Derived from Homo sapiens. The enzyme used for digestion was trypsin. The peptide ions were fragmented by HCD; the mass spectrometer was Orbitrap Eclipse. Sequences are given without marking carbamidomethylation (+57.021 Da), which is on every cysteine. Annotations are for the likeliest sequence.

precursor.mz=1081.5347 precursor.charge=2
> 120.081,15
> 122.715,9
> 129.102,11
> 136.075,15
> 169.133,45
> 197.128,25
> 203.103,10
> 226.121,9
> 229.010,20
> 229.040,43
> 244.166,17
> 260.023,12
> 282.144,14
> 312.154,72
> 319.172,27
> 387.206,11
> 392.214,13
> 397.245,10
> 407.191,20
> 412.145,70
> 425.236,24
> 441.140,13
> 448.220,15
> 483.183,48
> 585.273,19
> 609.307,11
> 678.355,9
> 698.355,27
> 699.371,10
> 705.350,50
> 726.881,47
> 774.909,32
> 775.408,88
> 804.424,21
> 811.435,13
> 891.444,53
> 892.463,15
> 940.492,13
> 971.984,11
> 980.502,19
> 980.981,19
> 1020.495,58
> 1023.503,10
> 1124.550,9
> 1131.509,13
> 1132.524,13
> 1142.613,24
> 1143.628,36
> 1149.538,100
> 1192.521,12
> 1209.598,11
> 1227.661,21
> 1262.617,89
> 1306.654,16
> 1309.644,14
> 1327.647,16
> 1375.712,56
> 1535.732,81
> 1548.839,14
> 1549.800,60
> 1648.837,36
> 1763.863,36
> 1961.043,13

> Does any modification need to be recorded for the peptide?
No modification to report.

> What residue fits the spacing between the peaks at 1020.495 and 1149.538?
The step is 129.043; glutamate (E) has residue mass 129.043 and matches it.

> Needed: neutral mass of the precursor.
2161.055 Da, from (m/z − 1.00728) × 2.

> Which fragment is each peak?
169.133 PV-28 internal; 197.128 PV internal; 203.103 b2; 282.144 b3-18; 312.154 PVD internal; 319.172 y3; 387.206 LCL internal; 448.220 y4; 585.273 PVDLC internal; 698.355 PVDLCL internal; 705.350 y7; 804.424 y8; 891.444 y9; 971.984 y18-17^2+; 980.502 y18^2+; 1020.495 y10; 1124.550 b10-18; 1131.509 y11-18; 1132.524 y11-17; 1149.538 y11; 1262.617 y12; 1375.712 y13; 1535.732 y14; 1648.837 y15; 1763.863 y16

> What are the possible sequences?
- TTPVDLCLLEESVGSLEGSR (near certain, 99%)

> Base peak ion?
The m/z 1149.538 peak is y11, meaning the last 11 residues (EESVGSLEGSR), charge 1+.